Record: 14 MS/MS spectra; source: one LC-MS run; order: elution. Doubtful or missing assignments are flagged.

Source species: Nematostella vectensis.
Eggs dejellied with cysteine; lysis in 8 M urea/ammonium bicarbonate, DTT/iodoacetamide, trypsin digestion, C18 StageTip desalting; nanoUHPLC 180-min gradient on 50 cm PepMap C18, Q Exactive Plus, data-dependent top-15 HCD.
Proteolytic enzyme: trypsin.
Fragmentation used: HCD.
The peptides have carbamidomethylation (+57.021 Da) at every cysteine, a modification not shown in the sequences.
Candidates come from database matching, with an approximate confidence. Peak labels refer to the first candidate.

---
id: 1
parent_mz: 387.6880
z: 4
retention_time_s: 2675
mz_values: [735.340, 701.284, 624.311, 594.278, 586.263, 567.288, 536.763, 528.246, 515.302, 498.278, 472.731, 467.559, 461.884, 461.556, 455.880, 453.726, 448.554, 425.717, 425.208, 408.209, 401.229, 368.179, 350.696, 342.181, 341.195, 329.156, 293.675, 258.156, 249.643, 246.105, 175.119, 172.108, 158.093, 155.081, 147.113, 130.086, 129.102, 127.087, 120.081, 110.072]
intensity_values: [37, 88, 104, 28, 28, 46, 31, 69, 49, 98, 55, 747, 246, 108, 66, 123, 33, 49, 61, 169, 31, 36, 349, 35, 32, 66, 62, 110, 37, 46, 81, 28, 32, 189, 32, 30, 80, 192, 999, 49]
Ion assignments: 120.081: immonium F; 158.093: y1-NH3; 175.119: y1; 249.643: y4-NH3++; 258.156: y4++; 293.675: y5++; 329.156: int GRD; 341.195: int PSR; 342.181: y6-NH3++; 350.696: y6++; 401.229: y3-NH3; 408.209: y7++; 448.554: y11+++; 467.559: y12+++; 472.731: y8++; 498.278: y4-NH3; 515.302: y4; 528.246: y9-NH3++; 536.763: y9++; 594.278: y10++
Hits:
1. FGRDQEDNAPSRR	99%
Mods: none
Calculated mass: 1546.7237 Da
Mass error: -0.5 ppm
Backbone bonds with an ion: 10 of 12
Protein match: Uncharacterized protein (NEMVEDRAFT_v1g233305, A7SK16)
Protein's organism: Nematostella vectensis

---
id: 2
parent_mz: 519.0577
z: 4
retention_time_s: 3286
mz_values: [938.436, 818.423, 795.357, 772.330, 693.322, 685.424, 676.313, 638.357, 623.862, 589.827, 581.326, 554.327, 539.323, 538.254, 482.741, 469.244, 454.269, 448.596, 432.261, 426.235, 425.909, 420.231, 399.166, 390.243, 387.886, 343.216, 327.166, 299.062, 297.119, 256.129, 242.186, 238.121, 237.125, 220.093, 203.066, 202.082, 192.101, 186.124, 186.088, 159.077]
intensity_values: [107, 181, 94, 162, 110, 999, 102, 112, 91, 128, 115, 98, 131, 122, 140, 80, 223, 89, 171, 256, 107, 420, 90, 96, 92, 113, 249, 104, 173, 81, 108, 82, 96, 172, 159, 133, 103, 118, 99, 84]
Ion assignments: 242.186: b2; 256.129: int PSA; 327.166: int PSAA; 343.216: y7++; 425.909: b11+++; 426.235: int PSAAV; 469.244: int EKNP; 539.323: int PSAAVL; 589.827: b10++; 638.357: b11++; 685.424: y7
Hits:
1. LKHVETVEKNPLPSAAVLK	60%

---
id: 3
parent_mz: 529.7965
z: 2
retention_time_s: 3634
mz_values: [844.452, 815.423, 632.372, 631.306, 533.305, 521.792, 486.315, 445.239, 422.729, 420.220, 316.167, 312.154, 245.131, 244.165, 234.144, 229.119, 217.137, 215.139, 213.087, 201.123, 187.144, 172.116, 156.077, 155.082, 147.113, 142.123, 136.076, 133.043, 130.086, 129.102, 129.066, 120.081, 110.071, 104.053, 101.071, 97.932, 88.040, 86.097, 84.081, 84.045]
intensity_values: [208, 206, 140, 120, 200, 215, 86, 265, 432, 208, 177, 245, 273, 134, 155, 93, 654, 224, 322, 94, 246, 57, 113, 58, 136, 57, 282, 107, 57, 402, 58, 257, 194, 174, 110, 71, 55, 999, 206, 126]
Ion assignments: 86.097: immonium L/I; 88.040: immonium D; 187.144: a2; 215.139: b2; 312.154: int PDV; 420.220: y4; 422.729: y8++; 533.305: y5; 632.372: y6; 844.452: y8
Hits:
1. LTPDVISTGR	90%
Mods: none
Calculated mass: 1057.5768 Da
Mass error: +1.6 ppm
Backbone bonds with an ion: 4 of 9
Protein match: procollagen-proline 4-dioxygenase (NEMVEDRAFT_v1g120225, A7SJ24)
Protein's organism: Nematostella vectensis
Probably co-isolated: MLAIADPNSK (2+), giving 147.113: y1; 234.144: y2; 245.131: b2; 316.167: b3; 445.239: y4; 631.306: y6; 815.423: y8

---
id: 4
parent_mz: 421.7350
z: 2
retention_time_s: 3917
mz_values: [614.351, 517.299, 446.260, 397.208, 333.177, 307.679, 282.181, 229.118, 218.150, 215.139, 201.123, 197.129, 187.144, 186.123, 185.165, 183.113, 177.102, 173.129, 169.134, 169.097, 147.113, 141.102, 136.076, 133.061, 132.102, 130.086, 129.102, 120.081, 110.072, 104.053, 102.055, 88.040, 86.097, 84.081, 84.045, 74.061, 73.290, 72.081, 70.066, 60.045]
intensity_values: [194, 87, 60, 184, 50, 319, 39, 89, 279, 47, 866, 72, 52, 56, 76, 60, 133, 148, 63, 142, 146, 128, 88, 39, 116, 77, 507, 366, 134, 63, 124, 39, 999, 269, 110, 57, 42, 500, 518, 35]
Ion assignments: 70.066: immonium P; 84.081: immonium K-NH3; 86.097: immonium L/I; 88.040: a1; 129.102: y1-H2O; 130.086: y1-NH3; 141.102: int PA-CO; 147.113: y1; 169.097: int PA; 201.123: a2; 218.150: y2; 229.118: b2; 282.181: int LPA; 307.679: y6++; 333.177: y3; 397.208: b4; 446.260: y4; 517.299: y5; 614.351: y6
Hits:
1. DLPALDAK	99%
Mods: none
Calculated mass: 841.4545 Da
Mass error: +1.1 ppm
Backbone bonds with an ion: 6 of 7

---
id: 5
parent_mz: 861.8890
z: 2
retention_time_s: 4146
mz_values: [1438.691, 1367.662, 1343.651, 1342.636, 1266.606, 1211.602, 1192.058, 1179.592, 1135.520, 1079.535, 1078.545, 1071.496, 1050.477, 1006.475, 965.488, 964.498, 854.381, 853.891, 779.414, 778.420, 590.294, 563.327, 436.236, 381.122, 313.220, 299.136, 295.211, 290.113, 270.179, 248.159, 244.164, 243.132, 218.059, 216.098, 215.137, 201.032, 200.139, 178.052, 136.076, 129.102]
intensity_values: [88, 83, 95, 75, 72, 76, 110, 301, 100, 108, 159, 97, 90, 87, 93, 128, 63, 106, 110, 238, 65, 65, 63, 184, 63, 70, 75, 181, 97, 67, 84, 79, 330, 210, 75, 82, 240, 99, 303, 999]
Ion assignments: 129.102: y1-H2O; 136.076: immonium Y; 218.059: b2; 244.164: y2; 381.122: b3; 563.327: y4; 590.294: y9++; 778.420: y6; 964.498: y7; 1078.545: y8; 1179.592: y9; 1342.636: y10; 1343.651: y10 isotope
Hits:
1. GCYYTNWSQYRPK	99%
Mods: only the fixed ones
Calculated mass: 1721.7620 Da
Mass error: +0.8 ppm
Backbone bonds with an ion: 8 of 12

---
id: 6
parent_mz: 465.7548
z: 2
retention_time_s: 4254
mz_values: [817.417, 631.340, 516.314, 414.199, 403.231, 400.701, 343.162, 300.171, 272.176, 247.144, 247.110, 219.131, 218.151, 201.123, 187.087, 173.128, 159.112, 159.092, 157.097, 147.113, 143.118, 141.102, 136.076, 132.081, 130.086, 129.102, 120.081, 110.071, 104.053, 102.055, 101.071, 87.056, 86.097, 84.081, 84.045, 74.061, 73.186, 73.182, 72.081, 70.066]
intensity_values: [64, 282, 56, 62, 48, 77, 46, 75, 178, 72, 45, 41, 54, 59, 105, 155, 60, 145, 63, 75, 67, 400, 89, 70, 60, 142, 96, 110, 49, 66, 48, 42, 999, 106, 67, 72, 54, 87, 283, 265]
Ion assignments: 84.081: immonium K-NH3; 86.097: immonium L/I; 87.056: immonium N; 129.102: y1-H2O; 130.086: y1-NH3; 147.113: y1; 159.092: immonium W; 201.123: y2-NH3; 218.151: y2; 272.176: a2; 300.171: b2; 343.162: int DIN; 400.701: y7-NH3++; 403.231: y4; 414.199: int DINA; 516.314: y5; 631.340: y6; 817.417: y7
Hits:
1. LWDINAAK	99%
Mods: none
Calculated mass: 929.4971 Da
Mass error: -2.2 ppm
Backbone bonds with an ion: 6 of 7
Protein match: Coronin (NEMVEDRAFT_v1g157985, A7RFP3)
Protein's organism: Nematostella vectensis

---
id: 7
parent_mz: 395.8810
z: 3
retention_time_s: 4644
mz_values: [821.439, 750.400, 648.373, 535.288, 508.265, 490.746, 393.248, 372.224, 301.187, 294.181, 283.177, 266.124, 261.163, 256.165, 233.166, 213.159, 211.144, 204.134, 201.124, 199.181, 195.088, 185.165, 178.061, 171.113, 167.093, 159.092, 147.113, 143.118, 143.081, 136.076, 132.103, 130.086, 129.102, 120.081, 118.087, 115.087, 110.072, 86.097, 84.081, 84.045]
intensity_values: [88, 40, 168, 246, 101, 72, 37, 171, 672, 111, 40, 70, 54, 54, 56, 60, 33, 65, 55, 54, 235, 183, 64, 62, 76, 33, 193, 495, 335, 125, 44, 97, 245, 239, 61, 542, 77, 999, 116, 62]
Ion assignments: 84.045: immonium E-H2O; 84.081: immonium K-NH3; 86.097: immonium L/I; 110.072: immonium H; 120.081: immonium F; 129.102: y1-H2O; 130.086: y1-NH3; 143.118: a2; 147.113: y1; 171.113: b2; 266.124: int GHA; 294.181: y2; 393.248: y3; 508.265: y9++; 750.400: y6; 821.439: y7
Hits:
1. GLGHALDEVFK	99%
Mods: none
Calculated mass: 1184.6190 Da
Mass error: +1.9 ppm
Backbone bonds with an ion: 6 of 10
Protein match: VWFA domain-containing protein (NEMVEDRAFT_v1g226014, A8DWJ1)
Protein's organism: Nematostella vectensis

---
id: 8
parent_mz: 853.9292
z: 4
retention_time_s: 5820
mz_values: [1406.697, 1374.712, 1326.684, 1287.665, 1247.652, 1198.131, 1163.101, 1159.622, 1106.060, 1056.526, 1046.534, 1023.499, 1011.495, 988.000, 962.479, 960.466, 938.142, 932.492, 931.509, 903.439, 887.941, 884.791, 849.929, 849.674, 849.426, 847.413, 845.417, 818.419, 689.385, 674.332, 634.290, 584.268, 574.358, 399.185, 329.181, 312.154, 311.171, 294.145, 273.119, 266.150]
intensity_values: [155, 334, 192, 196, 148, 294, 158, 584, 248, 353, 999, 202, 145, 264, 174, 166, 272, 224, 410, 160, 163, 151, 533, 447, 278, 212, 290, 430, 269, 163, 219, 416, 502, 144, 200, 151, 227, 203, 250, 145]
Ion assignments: 273.119: int SNA; 311.171: y8+++; 312.154: b3-NH3; 329.181: b3; 399.185: b4-NH3; 574.358: y5; 584.268: b6-NH3; 689.385: y6; 818.419: y7; 849.426: parent-H2O++++; 849.674: parent-NH3++++; 849.929: parent-NH3++++ isotope; 884.791: y25+++; 887.941: y16++; 903.439: b18-H2O++; 931.509: y8; 938.142: y26+++; 960.466: b19-H2O++; 988.000: y18++; 1011.495: b20-NH3++; 1046.534: y9; 1056.526: y19++; 1106.060: y20++; 1159.622: y10; 1198.131: y22++; 1247.652: y23++; 1287.665: y11; 1326.684: y25++; 1374.712: y12; 1406.697: y26++
Hits:
1. QTVSNACGTVAIVHSIANNTSQLDLEDGELKK	99%
Mods: only the fixed ones
Calculated mass: 3411.6940 Da
Mass error: -1.8 ppm
Backbone bonds with an ion: 17 of 31
Protein match: Ubiquitin carboxyl-terminal hydrolase (NEMVEDRAFT_v1g107252, A7S784)
Protein's organism: Nematostella vectensis

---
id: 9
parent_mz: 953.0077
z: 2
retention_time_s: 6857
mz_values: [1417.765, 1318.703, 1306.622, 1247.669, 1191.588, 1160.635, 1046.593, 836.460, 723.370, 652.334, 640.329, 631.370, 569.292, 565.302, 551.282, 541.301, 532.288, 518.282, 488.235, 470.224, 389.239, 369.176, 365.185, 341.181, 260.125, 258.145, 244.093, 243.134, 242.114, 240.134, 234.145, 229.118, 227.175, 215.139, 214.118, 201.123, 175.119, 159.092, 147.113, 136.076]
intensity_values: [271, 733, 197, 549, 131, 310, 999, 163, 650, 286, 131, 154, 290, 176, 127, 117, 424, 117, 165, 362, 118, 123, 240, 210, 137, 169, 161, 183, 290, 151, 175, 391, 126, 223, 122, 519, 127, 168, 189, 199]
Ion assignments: 147.113: y1; 201.123: a2; 215.139: int IT; 227.175: int LI; 229.118: b2; 234.145: y2; 240.134: int GTV-H2O; 242.114: int TGT-H2O; 258.145: int GTV; 260.125: int TGT; 365.185: y3; 369.176: b4-H2O; 470.224: b5-H2O; 488.235: b5; 565.302: y5; 569.292: b6-H2O; 640.329: b7-H2O; 652.334: y6; 723.370: y7; 836.460: y8; 1046.593: y10; 1160.635: y11; 1247.669: y12; 1318.703: y13; 1417.765: y14
Hits:
1. DITGTVASNPLIASSIMSK	99%
Mods: none
Calculated mass: 1903.9925 Da
Mass error: +4.4 ppm
Backbone bonds with an ion: 13 of 18
Protein match: Thymidine phosphorylase (NEMVEDRAFT_v1g241446, A7RXX2)
Protein's organism: Nematostella vectensis

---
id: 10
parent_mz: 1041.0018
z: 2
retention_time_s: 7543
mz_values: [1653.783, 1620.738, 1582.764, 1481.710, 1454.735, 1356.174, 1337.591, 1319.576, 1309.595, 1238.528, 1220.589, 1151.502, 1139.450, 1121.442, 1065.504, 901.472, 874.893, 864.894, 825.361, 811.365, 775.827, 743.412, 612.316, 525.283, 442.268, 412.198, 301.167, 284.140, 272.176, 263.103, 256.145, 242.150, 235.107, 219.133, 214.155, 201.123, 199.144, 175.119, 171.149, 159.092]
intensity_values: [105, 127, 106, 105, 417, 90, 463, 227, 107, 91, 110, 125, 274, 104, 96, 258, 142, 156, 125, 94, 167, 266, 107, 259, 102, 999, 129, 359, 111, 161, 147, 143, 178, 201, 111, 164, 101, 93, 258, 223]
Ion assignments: 159.092: immonium W; 175.119: y1; 272.176: a2; 1220.589: y10; 1481.710: y12; 1582.764: y13; 1653.783: y14
Hits:
1. WLQATNFDVQQAEDIFR	90%
Mods: none
Calculated mass: 2080.0014 Da
Mass error: -5.9 ppm
Backbone bonds with an ion: 5 of 16
Protein match: SEC14-like protein 2 (NEMVEDRAFT_v1g110929, A7SAF0)
Protein's organism: Nematostella vectensis

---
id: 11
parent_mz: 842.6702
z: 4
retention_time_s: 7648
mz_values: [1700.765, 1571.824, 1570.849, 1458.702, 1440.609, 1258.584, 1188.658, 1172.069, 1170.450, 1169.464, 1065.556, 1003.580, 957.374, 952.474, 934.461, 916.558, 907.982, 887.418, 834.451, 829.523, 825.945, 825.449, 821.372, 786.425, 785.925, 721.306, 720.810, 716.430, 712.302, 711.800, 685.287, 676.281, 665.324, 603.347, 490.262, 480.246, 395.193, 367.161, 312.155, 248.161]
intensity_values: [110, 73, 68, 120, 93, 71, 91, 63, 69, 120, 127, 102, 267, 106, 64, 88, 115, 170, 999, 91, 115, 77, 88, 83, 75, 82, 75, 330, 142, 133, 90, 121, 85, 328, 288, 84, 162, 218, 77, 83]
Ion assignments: 248.161: y2; 312.155: int PDV; 367.161: int PPGD; 480.246: int PPGDI; 490.262: y4; 603.347: y5; 676.281: b12-H2O++; 685.287: b12++; 711.800: b13-H2O++; 712.302: b13-NH3++; 716.430: y6; 720.810: b13++; 721.306: b13++ isotope; 785.925: y16++; 786.425: y16++ isotope; 825.449: y17-H2O++; 825.945: y17-NH3++; 834.451: y17++; 907.982: y18++; 957.374: b8; 1003.580: y9; 1169.464: b10; 1188.658: y12; 1440.609: b13; 1570.849: y16; 1700.765: b15
Hits:
1. KAFDDYGCPDVTALFPPGDIGGASSLIINQTK	90%
Mods: only the fixed ones
Calculated mass: 3366.6442 Da
Mass error: +2.2 ppm
Backbone bonds with an ion: 13 of 31
Protein match: Uncharacterized protein (NEMVEDRAFT_v1g206996, A7S577)
Protein's organism: Nematostella vectensis

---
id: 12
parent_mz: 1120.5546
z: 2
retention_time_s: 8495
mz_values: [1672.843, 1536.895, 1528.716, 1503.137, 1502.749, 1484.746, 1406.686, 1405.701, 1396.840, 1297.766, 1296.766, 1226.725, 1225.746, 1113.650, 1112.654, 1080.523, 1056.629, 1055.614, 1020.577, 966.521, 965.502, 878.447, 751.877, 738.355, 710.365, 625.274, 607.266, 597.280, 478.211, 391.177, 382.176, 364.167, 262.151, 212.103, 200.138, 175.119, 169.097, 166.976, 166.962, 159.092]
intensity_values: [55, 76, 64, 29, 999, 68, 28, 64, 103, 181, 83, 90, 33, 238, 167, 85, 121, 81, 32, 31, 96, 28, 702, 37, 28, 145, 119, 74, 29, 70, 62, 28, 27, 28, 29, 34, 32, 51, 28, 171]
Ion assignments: 159.092: immonium W; 175.119: y1; 364.167: b3-H2O; 382.176: b3; 391.177: int FWG; 597.280: a5; 607.266: b5-H2O; 625.274: b5; 710.365: a6; 738.355: b6; 751.877: y13++; 965.502: y8; 1080.523: y9; 1405.701: y12; 1484.746: y13-H2O; 1502.749: y13; 1672.843: y15
Hits:
1. SFFWGIPPLDDANTLYVER	90%
Mods: none
Calculated mass: 2239.0950 Da
Mass error: -0.1 ppm
Backbone bonds with an ion: 8 of 18
Protein match: Sortilin-related receptor (NEMVEDRAFT_v1g240569, A7RTH9)
Protein's organism: Nematostella vectensis

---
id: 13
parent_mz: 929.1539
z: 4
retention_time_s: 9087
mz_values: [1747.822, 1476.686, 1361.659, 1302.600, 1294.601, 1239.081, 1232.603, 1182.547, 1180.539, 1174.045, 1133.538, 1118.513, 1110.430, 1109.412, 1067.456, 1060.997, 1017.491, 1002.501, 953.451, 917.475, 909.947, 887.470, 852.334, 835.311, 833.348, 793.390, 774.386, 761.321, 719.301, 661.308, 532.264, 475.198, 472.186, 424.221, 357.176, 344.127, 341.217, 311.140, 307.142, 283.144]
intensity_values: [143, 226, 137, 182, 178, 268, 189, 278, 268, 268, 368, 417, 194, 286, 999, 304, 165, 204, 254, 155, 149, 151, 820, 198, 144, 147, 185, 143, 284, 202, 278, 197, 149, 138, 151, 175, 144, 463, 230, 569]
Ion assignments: 307.142: y2; 719.301: y6; 833.348: y7; 835.311: b7-NH3; 852.334: b7; 1067.456: y9; 1109.412: b9; 1180.539: y10
Hits:
1. FPFCDANPCPM(+15.99)DQFEAYVNTIIPHNPAEDCK	60%

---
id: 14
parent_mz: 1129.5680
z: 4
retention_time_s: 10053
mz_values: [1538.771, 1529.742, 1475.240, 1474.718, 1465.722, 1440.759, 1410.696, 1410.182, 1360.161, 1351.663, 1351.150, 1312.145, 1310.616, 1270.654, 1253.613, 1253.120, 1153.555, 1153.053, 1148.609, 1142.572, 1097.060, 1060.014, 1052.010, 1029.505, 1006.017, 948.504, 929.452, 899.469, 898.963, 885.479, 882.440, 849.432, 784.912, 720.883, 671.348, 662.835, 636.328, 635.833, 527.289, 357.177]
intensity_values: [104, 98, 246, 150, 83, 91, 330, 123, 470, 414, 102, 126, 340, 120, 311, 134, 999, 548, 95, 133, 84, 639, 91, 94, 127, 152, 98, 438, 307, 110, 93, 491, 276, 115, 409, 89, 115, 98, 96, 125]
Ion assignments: 357.177: int VQE; 635.833: b11++; 636.328: b11++ isotope; 662.835: b12-NH3++; 671.348: b12++; 720.883: b13++; 784.912: b14++; 849.432: b15++; 882.440: b8; 898.963: b16++; 899.469: b16++ isotope; 948.504: b17++; 1006.017: b18++; 1029.505: b9; 1060.014: y17++; 1097.060: b20-H2O++; 1153.053: y18++; 1153.555: y18++ isotope; 1253.120: y20++; 1253.613: b11-NH3; 1270.654: b11; 1310.616: y21++; 1351.150: y22-H2O++; 1351.663: y11; 1360.161: y22++; 1440.759: b13; 1529.742: y25-NH3++
Hits:
1. RKNPGEAEFLQAVQEVVDSIWPYLQEHPEYFNANILDR	90%
Mods: none
Calculated mass: 4514.2295 Da
Mass error: +3.0 ppm
Backbone bonds with an ion: 13 of 37
Protein match: Glutamate dehydrogenase (NEMVEDRAFT_v1g227888, A7RFX2)
Protein's organism: Nematostella vectensis